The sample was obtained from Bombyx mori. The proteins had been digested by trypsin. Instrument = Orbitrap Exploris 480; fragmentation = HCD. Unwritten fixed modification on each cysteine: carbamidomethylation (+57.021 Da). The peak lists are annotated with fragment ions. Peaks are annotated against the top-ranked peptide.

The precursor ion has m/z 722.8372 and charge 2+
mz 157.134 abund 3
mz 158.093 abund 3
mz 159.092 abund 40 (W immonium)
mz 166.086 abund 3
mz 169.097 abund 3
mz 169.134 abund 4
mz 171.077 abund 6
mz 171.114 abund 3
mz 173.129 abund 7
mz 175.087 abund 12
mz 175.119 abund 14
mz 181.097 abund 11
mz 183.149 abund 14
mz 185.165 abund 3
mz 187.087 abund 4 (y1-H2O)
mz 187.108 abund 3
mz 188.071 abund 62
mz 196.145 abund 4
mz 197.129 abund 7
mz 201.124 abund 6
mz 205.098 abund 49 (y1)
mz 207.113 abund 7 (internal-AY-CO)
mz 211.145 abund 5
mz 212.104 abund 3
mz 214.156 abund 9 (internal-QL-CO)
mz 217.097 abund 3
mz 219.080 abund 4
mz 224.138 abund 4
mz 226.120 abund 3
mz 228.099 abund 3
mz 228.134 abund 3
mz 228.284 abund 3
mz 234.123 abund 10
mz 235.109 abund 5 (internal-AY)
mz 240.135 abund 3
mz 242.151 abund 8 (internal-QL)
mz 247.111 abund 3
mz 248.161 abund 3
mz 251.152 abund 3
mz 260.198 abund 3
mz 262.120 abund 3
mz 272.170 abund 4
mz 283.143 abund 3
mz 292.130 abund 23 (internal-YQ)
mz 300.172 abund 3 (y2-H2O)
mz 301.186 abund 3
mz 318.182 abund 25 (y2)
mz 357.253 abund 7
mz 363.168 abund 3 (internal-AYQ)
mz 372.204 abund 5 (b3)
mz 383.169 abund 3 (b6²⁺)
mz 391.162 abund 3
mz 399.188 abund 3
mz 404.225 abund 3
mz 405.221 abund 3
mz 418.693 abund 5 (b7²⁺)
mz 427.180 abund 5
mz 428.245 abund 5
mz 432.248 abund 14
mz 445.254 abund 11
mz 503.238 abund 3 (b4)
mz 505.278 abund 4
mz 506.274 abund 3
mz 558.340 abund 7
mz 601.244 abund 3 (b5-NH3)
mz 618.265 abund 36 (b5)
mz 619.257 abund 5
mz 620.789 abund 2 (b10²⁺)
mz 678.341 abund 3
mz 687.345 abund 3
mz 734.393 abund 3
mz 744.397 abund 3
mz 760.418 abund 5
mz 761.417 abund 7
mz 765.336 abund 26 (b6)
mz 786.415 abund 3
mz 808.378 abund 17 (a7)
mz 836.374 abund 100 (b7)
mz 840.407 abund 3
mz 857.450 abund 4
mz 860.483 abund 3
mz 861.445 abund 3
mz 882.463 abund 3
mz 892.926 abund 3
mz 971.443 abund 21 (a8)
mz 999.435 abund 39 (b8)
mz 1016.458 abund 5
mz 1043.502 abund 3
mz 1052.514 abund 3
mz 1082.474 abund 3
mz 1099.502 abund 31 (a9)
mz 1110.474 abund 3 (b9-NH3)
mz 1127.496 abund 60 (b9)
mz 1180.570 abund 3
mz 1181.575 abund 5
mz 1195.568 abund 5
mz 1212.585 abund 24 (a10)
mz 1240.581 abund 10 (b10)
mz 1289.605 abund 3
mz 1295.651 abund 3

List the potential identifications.
RNTMDFAYQLW
Chance of being right: 99%

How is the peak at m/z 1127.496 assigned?
m/z 1127.496 is due to b9, that is, the first 9 residues (RNTMDFAYQ), charge 1+.